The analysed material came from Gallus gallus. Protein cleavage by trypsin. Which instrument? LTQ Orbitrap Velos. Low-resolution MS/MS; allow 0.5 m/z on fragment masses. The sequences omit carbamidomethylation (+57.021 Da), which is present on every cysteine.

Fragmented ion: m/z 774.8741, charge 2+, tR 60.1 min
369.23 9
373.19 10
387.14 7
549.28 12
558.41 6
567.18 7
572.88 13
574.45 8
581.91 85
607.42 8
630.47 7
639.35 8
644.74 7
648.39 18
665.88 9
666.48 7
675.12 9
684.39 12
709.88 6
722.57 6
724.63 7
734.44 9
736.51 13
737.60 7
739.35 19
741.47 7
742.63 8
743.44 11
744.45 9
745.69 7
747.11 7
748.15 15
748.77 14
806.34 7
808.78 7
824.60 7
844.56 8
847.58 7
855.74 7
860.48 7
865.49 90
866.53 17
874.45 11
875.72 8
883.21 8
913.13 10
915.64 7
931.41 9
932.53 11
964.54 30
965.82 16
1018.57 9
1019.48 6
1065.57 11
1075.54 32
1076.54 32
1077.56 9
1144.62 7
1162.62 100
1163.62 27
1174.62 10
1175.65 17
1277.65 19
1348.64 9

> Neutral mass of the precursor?
1547.734 Da, where the mass equals 2 times (m/z − 1.00728).

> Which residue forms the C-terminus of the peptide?
The residue is lysine (K).

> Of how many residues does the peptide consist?
The peptide has 14 residues.

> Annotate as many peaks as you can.
b4-H2O = 369.23 | b4 = 387.14 | b6-H2O = 567.18 | y10-H2O²⁺ = 572.88 | y10²⁺ = 581.91 | y5 = 607.42 | y11-H2O²⁺ = 630.47 | y11²⁺ = 639.35 | y12-H2O²⁺ = 665.88 | y12²⁺ = 675.12 | b7 = 684.39 | y6 = 736.51 | y6 isotope = 737.60 | y7-H2O = 847.58 | y7 = 865.49 | y7 isotope = 866.53 | y8 = 964.54 | y9 = 1065.57 | y10-H2O = 1144.62 | y10 = 1162.62 | y10 isotope = 1163.62 | y11 = 1277.65 | y12 = 1348.64

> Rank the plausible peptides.
EAADPTVEEELAFK
How sure: 0.99

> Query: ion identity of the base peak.
m/z 1162.62 is assigned as y10, that is, the last 10 residues (PTVEEELAFK), charge 1+.